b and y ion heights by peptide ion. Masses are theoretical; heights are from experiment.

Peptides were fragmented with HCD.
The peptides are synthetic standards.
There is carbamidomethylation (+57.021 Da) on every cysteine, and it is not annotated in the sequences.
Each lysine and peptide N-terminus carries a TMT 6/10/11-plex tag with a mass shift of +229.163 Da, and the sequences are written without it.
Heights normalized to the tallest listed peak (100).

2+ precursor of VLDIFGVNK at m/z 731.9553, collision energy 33
329.239, int 56 [b1]
376.276, int 18 [y1]
442.323, int 24 [b2]
490.319, int 29 [y2]
557.350, int 100 [b3]
589.387, int 6 [y3]
646.409, int 38 [y4]
670.434, int 36 [b4]
793.477, int 48 [y5]
817.502, int 21 [b5]
874.524, int 11 [b6]
906.561, int 47 [y6]
973.592, int 14 [b7]
1021.588, int 20 [y7]
1087.635, int 5 [b8]
1134.672, int 30 [y8]

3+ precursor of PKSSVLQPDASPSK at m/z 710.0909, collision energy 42
280.684, int 7 [y3(2+)]
324.200, int 1 [y4(2+)]
342.744, int 4 [b2(2+)]
376.276, int 46 [y1]
386.260, int 16 [b3(2+)]
429.776, int 97 [b4(2+)]
463.308, int 30 [y2]
479.310, int 78 [b5(2+)]
535.852, int 44 [b6(2+)]
560.361, int 100 [y3]
599.882, int 25 [b7(2+)]
647.393, int 26 [y4]
648.408, int 6 [b8(2+)]
684.481, int 7 [b2]
705.922, int 5 [b9(2+)]
718.430, int 25 [y5]
771.513, int 7 [b3]
833.457, int 10 [y6]
858.545, int 19 [b4]
930.509, int 20 [y7]
957.613, int 17 [b5]
1070.697, int 9 [b6]
1198.756, int 5 [b7]

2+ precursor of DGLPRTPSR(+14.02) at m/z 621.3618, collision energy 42
189.135, int 60 [y1]
345.197, int 42 [b1]
364.214, int 9 [y6(2+)]
373.219, int 10 [y3]
384.732, int 8 [b5(2+)]
402.219, int 17 [b2]
435.256, int 5 [b6(2+)]
449.267, int 100 [y8(2+)]
474.267, int 11 [y4]
515.303, int 43 [b3]
527.298, int 8 [b8(2+)]
612.355, int 39 [b4]
630.368, int 4 [y5]
727.421, int 17 [y6]
897.526, int 6 [y8]

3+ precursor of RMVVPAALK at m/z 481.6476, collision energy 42
193.639, int 24 [b1(2+)]
259.160, int 22 [b2(2+)]
308.694, int 20 [b3(2+)]
358.228, int 13 [b4(2+)]
364.747, int 3 [y5(2+)]
376.276, int 100 [y1]
386.271, int 16 [b1]
406.754, int 28 [b5(2+)]
442.273, int 15 [b6(2+)]
477.791, int 7 [b7(2+)]
489.360, int 50 [y2]
517.312, int 12 [b2]
560.397, int 43 [y3]
616.380, int 24 [b3]
631.434, int 42 [y4]
715.449, int 17 [b4]
728.487, int 32 [y5]
883.539, int 7 [b6]
954.576, int 7 [b7]

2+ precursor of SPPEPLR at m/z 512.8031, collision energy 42
175.119, int 100 [y1]
288.203, int 5 [y2]
306.179, int 4 [y5(2+)]
317.202, int 59 [b1]
354.706, int 8 [y6(2+)]
385.256, int 80 [y3]
414.255, int 6 [b2]
514.298, int 4 [y4]
611.351, int 18 [y5]
640.350, int 84 [b4]
708.404, int 54 [y6]
737.403, int 4 [b5]